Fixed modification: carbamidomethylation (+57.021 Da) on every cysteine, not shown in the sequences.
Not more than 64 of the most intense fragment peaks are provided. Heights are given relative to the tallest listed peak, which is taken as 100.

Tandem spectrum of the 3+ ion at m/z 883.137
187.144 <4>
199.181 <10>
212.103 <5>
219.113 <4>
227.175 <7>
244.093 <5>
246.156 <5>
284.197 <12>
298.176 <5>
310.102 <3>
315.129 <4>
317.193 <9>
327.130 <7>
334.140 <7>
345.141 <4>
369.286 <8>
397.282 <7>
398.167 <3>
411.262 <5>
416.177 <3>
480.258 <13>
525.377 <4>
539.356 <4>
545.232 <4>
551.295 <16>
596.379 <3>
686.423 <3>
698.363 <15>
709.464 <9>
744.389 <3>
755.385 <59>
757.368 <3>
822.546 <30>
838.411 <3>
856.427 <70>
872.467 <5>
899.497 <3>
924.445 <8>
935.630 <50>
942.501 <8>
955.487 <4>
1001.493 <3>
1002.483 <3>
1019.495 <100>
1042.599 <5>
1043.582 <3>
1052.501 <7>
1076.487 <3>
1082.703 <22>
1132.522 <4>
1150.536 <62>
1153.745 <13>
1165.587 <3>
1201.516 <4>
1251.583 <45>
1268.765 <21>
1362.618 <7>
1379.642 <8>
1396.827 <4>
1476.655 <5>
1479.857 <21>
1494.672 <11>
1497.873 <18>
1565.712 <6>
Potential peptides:
1. ILGLKPTVIFADQTMYTGFAYAAR (very strong)
Mods: none
Molecular formula: C124H191N29O33S
Intensity explained: 87%
Backbone bonds with an ion: 19 of 23
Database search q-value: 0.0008
Species: Enterobacter cloacae
Measured neutral mass: 2646.389 Da
Order not shown by the fragments: P6-V8, A23-R24
Interpreted peaks:
1019.495  y9
856.427  y8
1150.536  y10
755.385  y7
935.630  b9
1251.583  y11
822.546  b8
1082.703  b10
1268.765  b12
1479.857  b14-H2O
1497.873  b14
551.295  y5
698.363  y6
1153.745  b11
480.258  y4
284.197  b3
1494.672  y13
199.181  a2
317.193  y3
369.286  a4
1379.642  y12
227.175  b2
1362.618  y12-NH3
327.130  internal DQT-H2O
397.282  b4
334.140  internal FAD
1565.712  y14
1476.655  y13-H2O
244.093  internal DQ
246.156  y2
298.176  internal PTV
411.262  internal PTVI
219.113  internal FA
1396.827  b13
525.377  b5
1132.522  y10-H2O
315.129  internal ADQ
345.141  internal DQT
1001.493  y9-H2O
416.177  internal ADQT

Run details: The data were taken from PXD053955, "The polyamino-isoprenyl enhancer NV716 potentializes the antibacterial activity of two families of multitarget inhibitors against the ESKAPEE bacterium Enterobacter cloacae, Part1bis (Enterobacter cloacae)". In terms of species, the sample is from Enterobacter cloacae. The sample: strain: ATCC 23355; material: cell lysate; extract: streptavidin enrichment of click-labelled proteins. Peptides were produced with trypsin as the protease. Mass spectrometer: Q Exactive Plus. Fragment m/z values are singly charged equivalents where a charge could be assigned, and as recorded otherwise.